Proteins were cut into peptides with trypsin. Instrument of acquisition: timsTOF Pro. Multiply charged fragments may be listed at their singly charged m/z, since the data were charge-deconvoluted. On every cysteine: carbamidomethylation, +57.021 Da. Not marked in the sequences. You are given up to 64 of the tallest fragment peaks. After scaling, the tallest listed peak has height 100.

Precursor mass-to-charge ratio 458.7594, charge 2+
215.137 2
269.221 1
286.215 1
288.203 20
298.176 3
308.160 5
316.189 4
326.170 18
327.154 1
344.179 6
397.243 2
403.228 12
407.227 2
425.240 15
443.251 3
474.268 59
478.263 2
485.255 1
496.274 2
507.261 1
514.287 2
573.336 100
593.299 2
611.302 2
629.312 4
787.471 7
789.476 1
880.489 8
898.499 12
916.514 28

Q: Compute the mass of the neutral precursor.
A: That works out to 915.504 Da: (m/z − 1.00728) × 2.

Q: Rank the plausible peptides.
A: EK[hydroxyisobutyryl]VADLR [90%]

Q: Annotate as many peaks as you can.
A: y_2 (288.203) | y_3 (403.228) | y_4 (474.268) | y_5 (573.336) | y_6 (787.471) | b_2 (344.179) | b_3 (443.251) | b_4 (514.287) | b_5 (629.312) | b_2-H2O (326.170) | b_2-NH3 (327.154) | b_3-H2O (425.240) | b_4-H2O (496.274) | b_5-H2O (611.302) | a_2 (316.189) | parent (916.514)

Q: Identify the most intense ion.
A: You are looking at y_5 at m/z 573.336, which corresponds to the last 5 residues (VADLR), charge 1+.

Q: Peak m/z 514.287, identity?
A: m/z 514.287 is b_4: the first 4 residues (EKVA), charge 1+.